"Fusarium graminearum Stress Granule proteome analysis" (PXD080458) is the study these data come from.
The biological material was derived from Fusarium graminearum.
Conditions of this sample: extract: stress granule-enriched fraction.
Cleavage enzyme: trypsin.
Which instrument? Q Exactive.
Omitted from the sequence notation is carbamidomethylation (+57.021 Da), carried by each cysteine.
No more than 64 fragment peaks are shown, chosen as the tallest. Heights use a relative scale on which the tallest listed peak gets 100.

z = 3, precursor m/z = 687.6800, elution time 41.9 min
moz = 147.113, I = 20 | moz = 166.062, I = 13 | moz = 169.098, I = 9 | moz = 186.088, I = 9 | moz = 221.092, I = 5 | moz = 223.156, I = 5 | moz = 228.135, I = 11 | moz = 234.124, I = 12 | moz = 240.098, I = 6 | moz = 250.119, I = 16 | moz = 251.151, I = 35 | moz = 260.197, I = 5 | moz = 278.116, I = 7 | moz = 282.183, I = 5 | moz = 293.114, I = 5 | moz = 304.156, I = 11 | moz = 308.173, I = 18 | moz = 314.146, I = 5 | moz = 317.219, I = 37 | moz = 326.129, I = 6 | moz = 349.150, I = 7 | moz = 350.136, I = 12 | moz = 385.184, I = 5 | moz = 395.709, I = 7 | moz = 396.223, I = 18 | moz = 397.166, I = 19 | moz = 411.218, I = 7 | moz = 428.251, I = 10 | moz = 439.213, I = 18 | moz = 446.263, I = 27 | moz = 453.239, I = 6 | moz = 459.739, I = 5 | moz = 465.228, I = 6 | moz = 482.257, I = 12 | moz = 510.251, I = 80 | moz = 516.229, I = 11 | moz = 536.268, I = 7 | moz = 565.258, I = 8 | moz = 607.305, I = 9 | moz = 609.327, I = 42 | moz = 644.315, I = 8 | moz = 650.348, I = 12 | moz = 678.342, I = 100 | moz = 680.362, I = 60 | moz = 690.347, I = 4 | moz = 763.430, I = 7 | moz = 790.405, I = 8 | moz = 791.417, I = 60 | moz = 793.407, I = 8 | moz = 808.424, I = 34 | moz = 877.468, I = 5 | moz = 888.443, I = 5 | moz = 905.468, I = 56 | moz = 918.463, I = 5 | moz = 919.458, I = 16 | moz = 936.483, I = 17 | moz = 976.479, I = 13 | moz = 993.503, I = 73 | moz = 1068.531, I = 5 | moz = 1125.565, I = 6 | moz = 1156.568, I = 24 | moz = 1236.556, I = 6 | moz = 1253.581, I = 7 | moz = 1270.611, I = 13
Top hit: IHGMAPALNYGQQAYEGLK
Confidence: very high
Modified residues: none
Elemental formula: C92H141N25O27S
Calculated monoisotopic mass: 2060.0149 Da
Explained intensity: 85%
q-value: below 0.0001
Species: Gibberella zeae
Residues the ladder does not order: I1-H2
Interpreted peaks:
m/z 147.113: y1
m/z 260.197: y2
m/z 317.219: y3
m/z 446.263: y4
m/z 609.327: y5
m/z 680.362: y6
m/z 808.424: y7
m/z 936.483: y8
m/z 993.503: y9
m/z 1156.568: y10
m/z 1270.611: y11
m/z 251.151: b2
m/z 308.173: b3
m/z 439.213: b4
m/z 510.251: b5
m/z 607.305: b6
m/z 304.156: b6++
m/z 678.342: b7
m/z 905.468: b9
m/z 453.239: b9++
m/z 1068.531: b10
m/z 1125.565: b11
m/z 428.251: y4-H2O
m/z 790.405: y7-H2O
m/z 395.709: y7-H2O++
m/z 918.463: y8-H2O
m/z 919.458: y8-NH3
m/z 459.739: y8-H2O++
m/z 976.479: y9-NH3
m/z 1253.581: y11-NH3
m/z 888.443: b9-NH3
m/z 223.156: a2
m/z 411.218: a4
m/z 482.257: a5
m/z 650.348: a7
m/z 169.098: internal-AP
m/z 186.088: internal-GQ
m/z 221.092: internal-YG
m/z 228.135: internal-LN
m/z 250.119: internal-NY-CO
m/z 278.116: internal-NY
m/z 282.183: internal-PAL
m/z 293.114: internal-YE
m/z 314.146: internal-GQQ
m/z 326.129: internal-HGM
m/z 349.150: internal-YGQ
m/z 350.136: internal-YEG
m/z 385.184: internal-GQQA
m/z 396.223: internal-PALN
m/z 397.166: internal-HGMA